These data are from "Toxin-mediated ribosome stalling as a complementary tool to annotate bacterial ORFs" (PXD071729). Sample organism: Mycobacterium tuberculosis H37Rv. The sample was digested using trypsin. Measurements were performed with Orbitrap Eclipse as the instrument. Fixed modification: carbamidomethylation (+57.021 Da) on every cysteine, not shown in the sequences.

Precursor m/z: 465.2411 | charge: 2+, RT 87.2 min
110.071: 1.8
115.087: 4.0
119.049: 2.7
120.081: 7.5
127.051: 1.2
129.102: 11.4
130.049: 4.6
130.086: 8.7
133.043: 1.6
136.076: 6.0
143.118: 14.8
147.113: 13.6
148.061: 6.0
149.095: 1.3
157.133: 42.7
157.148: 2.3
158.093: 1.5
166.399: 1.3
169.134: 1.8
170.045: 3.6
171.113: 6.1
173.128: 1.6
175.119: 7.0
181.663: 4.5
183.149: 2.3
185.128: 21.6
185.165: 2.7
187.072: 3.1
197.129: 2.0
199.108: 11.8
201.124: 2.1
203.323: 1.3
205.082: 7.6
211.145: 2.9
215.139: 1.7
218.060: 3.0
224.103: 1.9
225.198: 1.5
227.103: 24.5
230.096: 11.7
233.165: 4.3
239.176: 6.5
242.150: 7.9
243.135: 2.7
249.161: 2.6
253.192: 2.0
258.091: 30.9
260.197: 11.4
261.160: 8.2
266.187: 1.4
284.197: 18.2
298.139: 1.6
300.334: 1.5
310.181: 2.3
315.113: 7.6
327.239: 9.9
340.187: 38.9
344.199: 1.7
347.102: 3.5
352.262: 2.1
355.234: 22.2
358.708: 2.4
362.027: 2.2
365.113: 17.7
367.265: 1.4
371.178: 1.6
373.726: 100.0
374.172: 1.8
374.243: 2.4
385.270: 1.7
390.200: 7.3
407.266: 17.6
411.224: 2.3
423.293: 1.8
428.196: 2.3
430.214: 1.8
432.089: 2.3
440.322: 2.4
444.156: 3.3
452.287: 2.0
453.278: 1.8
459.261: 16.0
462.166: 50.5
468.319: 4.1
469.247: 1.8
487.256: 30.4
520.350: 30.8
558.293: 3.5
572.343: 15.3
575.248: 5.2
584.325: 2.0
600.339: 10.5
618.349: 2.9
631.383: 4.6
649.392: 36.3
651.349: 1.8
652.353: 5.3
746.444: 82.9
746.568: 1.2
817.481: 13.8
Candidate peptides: {"GLIALPCGE": "99%"}
PTMs: only the fixed ones | Chemical formula: C40H68N10O13S | Calculated mass: 928.4688 Da | Error: -1.2 ppm | Share of listed intensity explained: 19% | Backbone bonds with an ion: 7 of 8 | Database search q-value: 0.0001 | Taxon: Mycobacterium tuberculosis | Order not fixed by the main ion series: G1-L2
Peak assignments: 130.049 (y1-H2O) | 133.043 (imm C(cam)) | 143.118 (a2) | 148.061 (y1) | 171.113 (b2) | 187.072 (y2-H2O) | 205.082 (y2) | 266.187 (b3-H2O) | 284.197 (b3) | 327.239 (a4) | 347.102 (y3-H2O) | 355.234 (b4) | 365.113 (y3) | 440.322 (a5) | 444.156 (y4-H2O) | 462.166 (y4) | 468.319 (b5) | 575.248 (y5)